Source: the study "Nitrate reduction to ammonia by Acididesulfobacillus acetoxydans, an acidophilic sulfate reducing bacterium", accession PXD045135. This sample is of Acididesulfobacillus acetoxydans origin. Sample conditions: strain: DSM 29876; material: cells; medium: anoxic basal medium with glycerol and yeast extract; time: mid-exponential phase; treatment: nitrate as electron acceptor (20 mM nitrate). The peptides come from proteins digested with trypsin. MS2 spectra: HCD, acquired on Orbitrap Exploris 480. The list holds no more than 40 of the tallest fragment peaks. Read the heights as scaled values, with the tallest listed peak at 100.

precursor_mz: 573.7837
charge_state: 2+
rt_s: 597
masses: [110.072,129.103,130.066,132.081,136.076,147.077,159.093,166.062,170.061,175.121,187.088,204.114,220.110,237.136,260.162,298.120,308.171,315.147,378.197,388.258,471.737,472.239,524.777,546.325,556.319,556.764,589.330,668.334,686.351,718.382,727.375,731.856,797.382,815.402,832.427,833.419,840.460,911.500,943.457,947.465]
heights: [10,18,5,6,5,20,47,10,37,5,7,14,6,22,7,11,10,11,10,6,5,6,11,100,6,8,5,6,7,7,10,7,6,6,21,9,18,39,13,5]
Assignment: WQNENSKLQ
Confidence in the match: very high
Modified residues: none
Chemical formula: C49H75N15O17
Calculated monoisotopic mass: 1145.5465 Da
Precursor error: +5.5 ppm
Intensity explained: 29%
Species: Acididesulfobacillus acetoxydans
Measured neutral mass: 1145.553 Da
Residues whose order the peaks leave open: W1-Q2, N5-S6
Ion assignments: y1 (147.077); immonium W (159.093); y2 (260.162); b2-NH3 (298.120); b2 (315.147); y3 (388.258); y8-H2O++ (471.737); y8-H2O++ 13C (472.239); y5 (589.330); y6 (718.382); y7-NH3 (815.402); y7 (832.427); y8-NH3 (943.457)